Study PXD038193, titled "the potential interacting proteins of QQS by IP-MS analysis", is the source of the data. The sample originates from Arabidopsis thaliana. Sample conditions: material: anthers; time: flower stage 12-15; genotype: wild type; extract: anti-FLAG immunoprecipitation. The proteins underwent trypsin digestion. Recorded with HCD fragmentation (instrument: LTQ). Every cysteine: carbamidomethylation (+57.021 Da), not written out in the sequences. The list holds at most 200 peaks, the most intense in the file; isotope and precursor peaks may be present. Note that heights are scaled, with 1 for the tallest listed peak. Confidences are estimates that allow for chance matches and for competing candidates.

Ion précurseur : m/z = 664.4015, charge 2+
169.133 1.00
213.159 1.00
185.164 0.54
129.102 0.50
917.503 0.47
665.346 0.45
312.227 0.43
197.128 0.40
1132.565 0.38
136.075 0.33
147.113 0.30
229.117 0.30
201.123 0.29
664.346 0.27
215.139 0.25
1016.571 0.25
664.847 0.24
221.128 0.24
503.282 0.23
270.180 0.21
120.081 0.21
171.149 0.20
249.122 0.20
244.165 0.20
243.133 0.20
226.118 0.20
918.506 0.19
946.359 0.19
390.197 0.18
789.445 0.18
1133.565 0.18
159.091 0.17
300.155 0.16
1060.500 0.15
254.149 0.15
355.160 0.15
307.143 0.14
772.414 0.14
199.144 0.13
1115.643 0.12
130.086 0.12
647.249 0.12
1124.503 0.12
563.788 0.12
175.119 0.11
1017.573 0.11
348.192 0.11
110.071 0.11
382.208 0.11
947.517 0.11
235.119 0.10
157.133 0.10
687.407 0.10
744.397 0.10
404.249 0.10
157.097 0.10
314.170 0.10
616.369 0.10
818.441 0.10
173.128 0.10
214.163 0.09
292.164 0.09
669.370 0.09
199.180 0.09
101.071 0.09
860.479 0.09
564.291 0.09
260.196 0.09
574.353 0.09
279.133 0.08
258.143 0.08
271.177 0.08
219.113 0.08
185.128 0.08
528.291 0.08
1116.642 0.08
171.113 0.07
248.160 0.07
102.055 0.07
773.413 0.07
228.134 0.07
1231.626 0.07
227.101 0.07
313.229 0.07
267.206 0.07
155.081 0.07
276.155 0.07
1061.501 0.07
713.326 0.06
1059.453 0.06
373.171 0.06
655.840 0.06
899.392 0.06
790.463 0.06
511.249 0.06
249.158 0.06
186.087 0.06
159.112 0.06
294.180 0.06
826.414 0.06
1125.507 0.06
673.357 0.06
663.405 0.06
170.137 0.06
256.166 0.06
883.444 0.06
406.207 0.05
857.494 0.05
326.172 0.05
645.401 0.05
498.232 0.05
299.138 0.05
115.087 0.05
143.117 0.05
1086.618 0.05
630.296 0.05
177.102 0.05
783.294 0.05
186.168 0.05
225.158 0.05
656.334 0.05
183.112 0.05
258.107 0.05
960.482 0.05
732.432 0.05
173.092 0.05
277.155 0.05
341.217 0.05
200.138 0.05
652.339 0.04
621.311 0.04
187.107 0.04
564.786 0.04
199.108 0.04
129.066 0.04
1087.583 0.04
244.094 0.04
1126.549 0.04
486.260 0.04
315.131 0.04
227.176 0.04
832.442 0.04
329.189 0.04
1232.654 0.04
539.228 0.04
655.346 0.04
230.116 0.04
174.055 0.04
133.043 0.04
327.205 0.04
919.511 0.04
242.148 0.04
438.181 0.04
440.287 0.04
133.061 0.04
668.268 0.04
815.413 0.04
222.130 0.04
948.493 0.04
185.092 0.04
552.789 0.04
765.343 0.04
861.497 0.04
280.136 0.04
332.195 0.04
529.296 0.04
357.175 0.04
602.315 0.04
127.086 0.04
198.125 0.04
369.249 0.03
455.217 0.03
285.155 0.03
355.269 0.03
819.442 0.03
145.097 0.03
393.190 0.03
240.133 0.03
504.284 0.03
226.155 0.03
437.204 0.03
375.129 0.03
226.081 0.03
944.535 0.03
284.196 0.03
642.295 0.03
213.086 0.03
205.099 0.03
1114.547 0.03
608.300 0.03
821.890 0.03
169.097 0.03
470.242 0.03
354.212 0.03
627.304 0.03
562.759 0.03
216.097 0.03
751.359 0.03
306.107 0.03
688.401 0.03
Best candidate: IVVVGAGSAGLGVTK (almost certain)
PTMs: none
Molecular formula: C59H106N16O18
Calculated monoisotopic mass: 1326.7871 Da
Cleavages seen: 9 of 14
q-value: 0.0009
Measured neutral mass: 1326.788 Da
Order not fixed by the main ion series: I1-V2, G7-A9, G10-L11, G12-V13
Annotation:
y1: 147.113
y2: 248.160
y4: 404.249
y6: 574.353
y9: 789.445
y10: 860.479
y11: 917.503
y12: 1016.571
y13: 1115.643
b2: 213.159
b3: 312.227
y1-H2O: 129.102
y1-NH3: 130.086
y9-NH3: 772.414
a2: 185.164
internal GAG: 186.087
internal AGS: 216.097
internal VGA: 228.134
internal GVT-H2O: 240.133
internal AGL: 242.148
internal VVG: 256.166
internal GVT: 258.143
internal LGV: 270.180
internal VGAG: 285.155
a2 13C: 186.168
b2 13C: 214.163
b3 13C: 313.229
y9-NH3 13C: 773.413
y11 13C: 918.506
y11 13C2: 919.511
y12 13C: 1017.573
y13 13C: 1116.642